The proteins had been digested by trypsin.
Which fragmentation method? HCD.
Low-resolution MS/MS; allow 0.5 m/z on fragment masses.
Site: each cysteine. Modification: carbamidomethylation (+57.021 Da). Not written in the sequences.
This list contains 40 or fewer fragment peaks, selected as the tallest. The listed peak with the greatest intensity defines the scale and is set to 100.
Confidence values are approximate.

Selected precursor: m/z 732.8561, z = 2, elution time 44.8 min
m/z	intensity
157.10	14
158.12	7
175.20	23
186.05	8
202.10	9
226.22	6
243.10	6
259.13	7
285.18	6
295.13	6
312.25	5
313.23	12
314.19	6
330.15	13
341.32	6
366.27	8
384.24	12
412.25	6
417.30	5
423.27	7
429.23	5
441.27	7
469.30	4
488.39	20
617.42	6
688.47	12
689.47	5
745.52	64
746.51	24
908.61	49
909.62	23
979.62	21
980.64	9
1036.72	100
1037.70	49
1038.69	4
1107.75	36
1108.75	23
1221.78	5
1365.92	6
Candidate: VGSNAGAYGAEALER
Confidence: firm
Modified residues: none
Molecular formula: C61H97N19O23
Theoretical neutral mass: 1463.7005 Da
Error: -1.9 ppm
Bond coverage: 13 of 14
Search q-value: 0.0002
Neutral mass: 1463.698 Da
Peak labels: 175.20 y1, 417.30 y3, 488.39 y4, 617.42 y5, 688.47 y6, 745.52 y7, 908.61 y8, 979.62 y9, 1036.72 y10, 1107.75 y11, 1221.78 y12, 1365.92 y14, 157.10 b2, 429.23 b5, 226.22 b3-H2O, 341.32 b4-NH3, 412.25 b5-NH3, 469.30 b6-NH3, 330.15 a4, 689.47 y6 13C, 746.51 y7 13C, 909.62 y8 13C, 980.64 y9 13C, 1037.70 y10 13C, 1108.75 y11 13C